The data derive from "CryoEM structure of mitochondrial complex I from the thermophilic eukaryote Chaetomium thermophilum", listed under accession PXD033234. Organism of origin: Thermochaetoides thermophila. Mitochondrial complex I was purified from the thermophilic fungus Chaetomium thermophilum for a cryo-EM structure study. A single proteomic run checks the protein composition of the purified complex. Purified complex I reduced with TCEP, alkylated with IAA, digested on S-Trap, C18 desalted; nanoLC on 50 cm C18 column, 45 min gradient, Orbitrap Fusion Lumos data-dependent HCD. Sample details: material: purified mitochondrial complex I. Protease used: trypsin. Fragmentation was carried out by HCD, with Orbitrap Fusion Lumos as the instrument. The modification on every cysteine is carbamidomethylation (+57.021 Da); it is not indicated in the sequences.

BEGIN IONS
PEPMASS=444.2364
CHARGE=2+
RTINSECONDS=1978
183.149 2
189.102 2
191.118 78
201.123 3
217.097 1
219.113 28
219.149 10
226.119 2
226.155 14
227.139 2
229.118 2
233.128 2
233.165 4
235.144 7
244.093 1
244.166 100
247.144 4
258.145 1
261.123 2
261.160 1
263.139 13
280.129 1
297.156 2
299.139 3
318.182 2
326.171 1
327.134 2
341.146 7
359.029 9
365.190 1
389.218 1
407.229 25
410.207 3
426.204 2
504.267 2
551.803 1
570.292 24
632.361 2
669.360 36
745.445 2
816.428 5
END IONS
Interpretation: AFVYYPK
Est. probability: 0.99
Monoisotopic mass: 886.4589 Da | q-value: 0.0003 | Source protein: Rab GTPase activator-like protein (CTHT_0029820, G0S8G7) | Protein positions: 139-145 | Precursor neutral mass: 886.458 Da | Order not shown by the fragments: P6-K7
Annotated peaks: 191.12 is a2, 219.11 is b2, 219.15 is int(FV-CO), 226.16 is y2-H2O, 227.14 is y2-NH3, 233.13 is int(YP-CO), 235.14 is int(VY-CO), 244.17 is y2, 247.14 is int(FV), 261.12 is int(YP), 263.14 is int(VY), 299.14 is int(YY-CO), 318.18 is b3, 327.13 is int(YY), 389.22 is y3-H2O, 407.23 is y3, 410.21 is int(FVY), 426.20 is int(VYY), 570.29 is y4, 669.36 is y5, 816.43 is y6